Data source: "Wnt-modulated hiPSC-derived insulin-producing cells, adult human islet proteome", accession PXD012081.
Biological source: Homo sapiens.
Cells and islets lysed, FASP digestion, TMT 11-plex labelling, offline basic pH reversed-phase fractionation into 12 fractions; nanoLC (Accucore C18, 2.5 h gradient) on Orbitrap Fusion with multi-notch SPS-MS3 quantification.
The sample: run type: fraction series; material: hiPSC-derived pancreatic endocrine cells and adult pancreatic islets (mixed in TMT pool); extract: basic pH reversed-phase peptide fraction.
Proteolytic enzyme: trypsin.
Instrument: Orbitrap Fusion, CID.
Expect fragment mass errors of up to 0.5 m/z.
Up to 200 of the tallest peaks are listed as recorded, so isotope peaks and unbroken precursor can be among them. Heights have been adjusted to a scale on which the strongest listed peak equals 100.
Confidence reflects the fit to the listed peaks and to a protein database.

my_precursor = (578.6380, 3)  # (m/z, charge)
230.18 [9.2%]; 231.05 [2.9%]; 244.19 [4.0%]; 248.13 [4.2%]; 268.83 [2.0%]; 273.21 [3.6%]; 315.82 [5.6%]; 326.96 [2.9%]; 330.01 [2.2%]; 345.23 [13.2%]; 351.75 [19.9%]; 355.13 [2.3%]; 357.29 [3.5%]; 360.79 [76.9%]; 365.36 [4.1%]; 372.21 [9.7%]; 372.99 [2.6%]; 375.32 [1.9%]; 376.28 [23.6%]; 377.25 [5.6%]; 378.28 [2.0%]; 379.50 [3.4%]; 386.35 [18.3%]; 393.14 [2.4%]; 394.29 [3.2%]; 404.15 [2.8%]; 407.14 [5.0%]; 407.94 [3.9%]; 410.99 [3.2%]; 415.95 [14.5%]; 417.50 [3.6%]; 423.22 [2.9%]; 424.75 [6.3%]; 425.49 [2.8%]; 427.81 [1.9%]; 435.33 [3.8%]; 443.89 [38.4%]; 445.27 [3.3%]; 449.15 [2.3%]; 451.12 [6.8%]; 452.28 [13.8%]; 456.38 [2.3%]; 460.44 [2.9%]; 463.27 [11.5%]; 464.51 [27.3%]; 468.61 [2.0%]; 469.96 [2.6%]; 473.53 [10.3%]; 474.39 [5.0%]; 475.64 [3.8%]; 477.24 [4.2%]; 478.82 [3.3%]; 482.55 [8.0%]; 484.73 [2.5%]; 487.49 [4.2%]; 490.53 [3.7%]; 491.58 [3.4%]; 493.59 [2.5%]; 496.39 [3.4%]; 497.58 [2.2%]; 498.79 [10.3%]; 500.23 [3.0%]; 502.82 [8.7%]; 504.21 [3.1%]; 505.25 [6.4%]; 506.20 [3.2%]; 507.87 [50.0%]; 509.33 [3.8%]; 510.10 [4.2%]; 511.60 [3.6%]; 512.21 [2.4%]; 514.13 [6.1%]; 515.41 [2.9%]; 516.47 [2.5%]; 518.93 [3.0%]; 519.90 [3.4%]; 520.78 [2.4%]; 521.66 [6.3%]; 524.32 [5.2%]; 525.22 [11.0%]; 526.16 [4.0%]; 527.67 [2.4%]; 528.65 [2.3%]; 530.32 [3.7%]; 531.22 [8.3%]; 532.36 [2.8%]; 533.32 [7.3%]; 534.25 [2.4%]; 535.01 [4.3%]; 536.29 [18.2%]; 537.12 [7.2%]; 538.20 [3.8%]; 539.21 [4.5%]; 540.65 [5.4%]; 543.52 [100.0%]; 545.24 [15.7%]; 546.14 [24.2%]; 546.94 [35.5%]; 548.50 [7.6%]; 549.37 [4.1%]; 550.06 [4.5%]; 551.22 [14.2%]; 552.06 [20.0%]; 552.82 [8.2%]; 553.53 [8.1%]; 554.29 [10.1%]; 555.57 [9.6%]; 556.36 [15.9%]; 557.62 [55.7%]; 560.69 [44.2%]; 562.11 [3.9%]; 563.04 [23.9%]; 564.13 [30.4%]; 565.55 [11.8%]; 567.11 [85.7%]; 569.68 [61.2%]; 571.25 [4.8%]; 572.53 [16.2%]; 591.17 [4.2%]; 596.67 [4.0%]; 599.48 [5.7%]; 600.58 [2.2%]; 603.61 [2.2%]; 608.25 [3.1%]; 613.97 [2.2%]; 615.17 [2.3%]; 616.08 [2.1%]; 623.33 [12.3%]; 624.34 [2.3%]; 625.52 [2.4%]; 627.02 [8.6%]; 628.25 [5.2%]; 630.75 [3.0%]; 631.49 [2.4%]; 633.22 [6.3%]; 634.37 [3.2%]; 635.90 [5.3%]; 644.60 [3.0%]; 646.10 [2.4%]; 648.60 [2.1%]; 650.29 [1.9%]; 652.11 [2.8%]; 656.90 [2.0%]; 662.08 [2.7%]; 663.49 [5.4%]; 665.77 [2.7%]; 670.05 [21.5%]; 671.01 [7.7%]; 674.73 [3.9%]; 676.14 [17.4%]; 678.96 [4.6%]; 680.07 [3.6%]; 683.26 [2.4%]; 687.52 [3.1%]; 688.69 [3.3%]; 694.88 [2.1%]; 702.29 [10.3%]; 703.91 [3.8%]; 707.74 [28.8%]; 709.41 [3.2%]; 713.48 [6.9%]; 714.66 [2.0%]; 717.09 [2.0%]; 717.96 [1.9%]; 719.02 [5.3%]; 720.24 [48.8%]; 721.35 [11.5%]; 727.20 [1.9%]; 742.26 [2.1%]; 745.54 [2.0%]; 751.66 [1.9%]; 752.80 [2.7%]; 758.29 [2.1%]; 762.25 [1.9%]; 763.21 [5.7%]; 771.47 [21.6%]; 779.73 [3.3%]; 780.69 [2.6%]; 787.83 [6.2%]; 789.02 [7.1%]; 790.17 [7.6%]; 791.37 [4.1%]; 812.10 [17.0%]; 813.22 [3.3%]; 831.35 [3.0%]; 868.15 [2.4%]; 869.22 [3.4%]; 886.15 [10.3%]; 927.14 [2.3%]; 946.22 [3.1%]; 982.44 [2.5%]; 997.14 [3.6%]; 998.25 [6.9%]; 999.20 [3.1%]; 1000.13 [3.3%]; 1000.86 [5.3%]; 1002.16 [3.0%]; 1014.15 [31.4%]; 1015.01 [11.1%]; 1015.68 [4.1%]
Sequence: [TMT6plex]-SM[Oxidation]PPLDQPSC[Carbamidomethyl]K[TMT6plex]
Conf.: 99%
Molecular formula: C68[13C]8H126N16[15N]2O23S2
Bonds covered: 6 of 10
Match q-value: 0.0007
Organism: Homo sapiens
Precursor neutral mass: 1732.892 Da
Order taken from the database: S1-L5
Peak identities:
ion	m/z
y(4)++	360.79
y(1)	376.28
y(1) iso1	377.25
b(5)++	386.35
b(6)++	443.89
y(6)++	482.55
b(7)-H2O++	498.79
b(7)++	507.87
y(2)	536.29
y(2) iso1	537.12
b(8)++	556.36
y(3)	623.33
y(3) iso1	624.34
y(4)-H2O	702.29
y(4)	720.24
y(4) iso1	721.35
b(5)	771.47